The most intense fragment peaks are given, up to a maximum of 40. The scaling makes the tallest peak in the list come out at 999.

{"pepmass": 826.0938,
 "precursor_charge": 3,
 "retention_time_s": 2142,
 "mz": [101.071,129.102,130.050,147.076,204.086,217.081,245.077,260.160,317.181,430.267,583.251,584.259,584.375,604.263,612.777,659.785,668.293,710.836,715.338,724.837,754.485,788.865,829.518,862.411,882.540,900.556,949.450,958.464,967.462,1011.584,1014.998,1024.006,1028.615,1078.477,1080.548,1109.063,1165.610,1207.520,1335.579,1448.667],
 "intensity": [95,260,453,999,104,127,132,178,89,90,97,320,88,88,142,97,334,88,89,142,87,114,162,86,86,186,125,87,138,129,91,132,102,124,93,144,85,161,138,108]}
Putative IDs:
1) DEAKRDFSEEQLQAGKTIIGLQ (0.99)
PTMs: none | Calculated mass: 2475.2605 Da | Precursor error: -0.4 ppm | Share of listed intensity explained: 81% | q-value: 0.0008 | Protein: Transgelin (LOC103518515, A0A1S3DH29) | Position in protein: 139-160 | Taxon: Diaphorina citri | Neutral mass: 2475.260 Da
Peak identities: imm(Q) 101.071, y1-NH3 130.050, y1 147.076, a2 217.081, b2 245.077, y2 260.160, y3 317.181, y4 430.267, b10 2+ 604.263, b11-NH3 2+ 659.785, b11 2+ 668.293, b6 715.338, b12 2+ 724.837, y7-H2O 754.485, b13 2+ 788.865, y8 829.518, b7 862.411, y9-H2O 882.540, y9 900.556, b17-H2O 2+ 958.464, b17 2+ 967.462, y10-NH3 1011.584, b18-H2O 2+ 1014.998, b18 2+ 1024.006, y10 1028.615, b9 1078.477, b19 2+ 1080.548, b20 2+ 1109.063, b21 2+ 1165.610, b10 1207.520, b11 1335.579, b12 1448.667

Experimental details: Organism: Diaphorina citri. Proteolytic digestion was not part of the sample preparation. Which instrument? Orbitrap Fusion Lumos.